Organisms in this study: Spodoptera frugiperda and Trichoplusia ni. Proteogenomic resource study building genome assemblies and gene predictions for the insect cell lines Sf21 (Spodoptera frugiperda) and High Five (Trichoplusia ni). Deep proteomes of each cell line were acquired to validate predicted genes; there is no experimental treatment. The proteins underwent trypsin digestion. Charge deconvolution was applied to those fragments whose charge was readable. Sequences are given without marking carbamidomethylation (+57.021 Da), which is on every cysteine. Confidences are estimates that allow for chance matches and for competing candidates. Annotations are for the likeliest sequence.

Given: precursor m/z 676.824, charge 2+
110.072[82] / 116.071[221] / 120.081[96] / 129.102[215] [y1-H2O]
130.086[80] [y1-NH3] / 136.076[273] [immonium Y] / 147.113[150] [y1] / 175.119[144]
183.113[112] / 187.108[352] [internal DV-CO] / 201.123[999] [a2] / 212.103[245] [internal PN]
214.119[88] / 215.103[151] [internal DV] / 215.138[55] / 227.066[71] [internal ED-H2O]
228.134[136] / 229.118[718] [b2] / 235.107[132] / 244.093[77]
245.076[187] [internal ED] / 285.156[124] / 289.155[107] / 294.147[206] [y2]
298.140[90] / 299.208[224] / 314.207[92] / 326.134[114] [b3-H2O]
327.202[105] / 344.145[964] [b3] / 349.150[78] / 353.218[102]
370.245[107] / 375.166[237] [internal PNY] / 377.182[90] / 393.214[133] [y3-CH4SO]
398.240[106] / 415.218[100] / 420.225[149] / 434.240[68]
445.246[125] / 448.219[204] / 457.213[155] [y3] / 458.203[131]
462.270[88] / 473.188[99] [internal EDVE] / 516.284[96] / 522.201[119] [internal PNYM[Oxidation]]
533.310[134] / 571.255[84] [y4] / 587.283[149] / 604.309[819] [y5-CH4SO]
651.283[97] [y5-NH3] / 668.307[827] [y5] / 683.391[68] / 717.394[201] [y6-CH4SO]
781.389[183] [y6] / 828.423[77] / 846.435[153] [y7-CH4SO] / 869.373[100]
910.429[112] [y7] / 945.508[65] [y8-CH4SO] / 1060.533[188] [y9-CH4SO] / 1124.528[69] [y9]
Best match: VEDVELPNYM[Oxidation]K
ID confidence: secure
Modified residues: oxidation on M10 | Elemental formula: C59H93N13O21S | Share of listed intensity explained: 68% | Order not shown by the fragments: V1-E2